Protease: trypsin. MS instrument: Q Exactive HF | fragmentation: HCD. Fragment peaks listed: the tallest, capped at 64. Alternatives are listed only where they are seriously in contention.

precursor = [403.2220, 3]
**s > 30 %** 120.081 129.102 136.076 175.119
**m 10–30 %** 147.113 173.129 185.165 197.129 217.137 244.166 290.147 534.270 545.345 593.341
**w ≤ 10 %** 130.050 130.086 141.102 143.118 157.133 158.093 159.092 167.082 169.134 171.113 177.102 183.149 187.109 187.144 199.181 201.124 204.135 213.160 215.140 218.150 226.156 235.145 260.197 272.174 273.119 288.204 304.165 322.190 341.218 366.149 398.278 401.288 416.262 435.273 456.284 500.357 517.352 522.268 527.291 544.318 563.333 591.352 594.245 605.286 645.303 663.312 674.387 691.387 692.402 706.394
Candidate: KLVGFEMIDR (almost certain)
Mods: none
Chemical formula: C54H90N14O15S
Precursor error: +0.9 ppm
Intensity explained: 38%
Neutral mass: 1206.644 Da
Residues whose order the peaks leave open: K1-G4, M7-I8
Identified fragments:
| m/z | ion |
|---|---|
| 120.081 | Imm-F |
| 175.119 | y1+ |
| 534.270 | y4+ |
| 290.147 | y2+ |
| 545.345 | b5+ |
| 398.278 | b4+ |
| 158.093 | y1-NH3+ |
| 273.119 | y2-NH3+ |
| 645.303 | y5-H2O+ |
| 674.387 | b6+ |
| 517.352 | a5+ |
| 663.312 | y5+ |
| 304.165 | int. VGF |